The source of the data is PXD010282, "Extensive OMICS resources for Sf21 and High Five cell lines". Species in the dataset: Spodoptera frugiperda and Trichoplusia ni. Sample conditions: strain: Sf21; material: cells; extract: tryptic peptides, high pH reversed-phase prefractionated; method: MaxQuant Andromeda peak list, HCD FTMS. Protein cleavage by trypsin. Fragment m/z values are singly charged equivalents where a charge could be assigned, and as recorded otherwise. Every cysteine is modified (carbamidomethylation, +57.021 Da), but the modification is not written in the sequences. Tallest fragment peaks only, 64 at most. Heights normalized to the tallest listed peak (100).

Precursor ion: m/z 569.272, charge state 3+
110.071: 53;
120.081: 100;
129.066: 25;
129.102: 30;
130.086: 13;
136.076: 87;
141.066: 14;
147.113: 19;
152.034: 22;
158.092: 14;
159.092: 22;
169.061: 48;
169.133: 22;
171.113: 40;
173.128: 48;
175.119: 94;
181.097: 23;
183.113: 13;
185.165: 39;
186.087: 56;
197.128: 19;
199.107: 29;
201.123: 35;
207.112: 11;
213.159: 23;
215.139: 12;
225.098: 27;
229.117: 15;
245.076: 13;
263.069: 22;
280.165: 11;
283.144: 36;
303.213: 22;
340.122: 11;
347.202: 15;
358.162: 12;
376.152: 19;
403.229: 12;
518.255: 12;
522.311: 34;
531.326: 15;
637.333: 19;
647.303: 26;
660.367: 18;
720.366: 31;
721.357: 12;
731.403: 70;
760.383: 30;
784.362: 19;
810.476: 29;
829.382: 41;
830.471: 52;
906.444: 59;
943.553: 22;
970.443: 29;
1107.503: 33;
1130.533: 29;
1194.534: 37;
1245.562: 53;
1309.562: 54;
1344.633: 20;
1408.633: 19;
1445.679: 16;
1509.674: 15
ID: VPTVN(deam)SHWM(ox)DSFIR (confident, 98%)
Modifications: deamidation on N5 and oxidation on M9
Calculated monoisotopic mass: 1704.7930 Da
Matched intensity: 41%
Cleavages seen: 9 of 13
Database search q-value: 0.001
Order not shown by the fragments: V1-P2, D10-I13
Peak annotations: immonium H 110.071 | immonium F 120.081 | y1-NH3 158.092 | immonium W 159.092 | a2 169.133 | y1 175.119 | b2 197.128 | b3-H2O 280.165 | int(N(deam)SH) 340.122 | y5 637.333 | y6-CH4SO 720.366 | y6 784.362 | y7-CH4SO 906.444 | y7 970.443 | y8 1107.503 | y9-CH4SO 1130.533 | y9 1194.534 | y10-CH4SO 1245.562 | y10 1309.562 | y11-CH4SO 1344.633 | y11 1408.633 | y12-CH4SO 1445.679 | y12 1509.674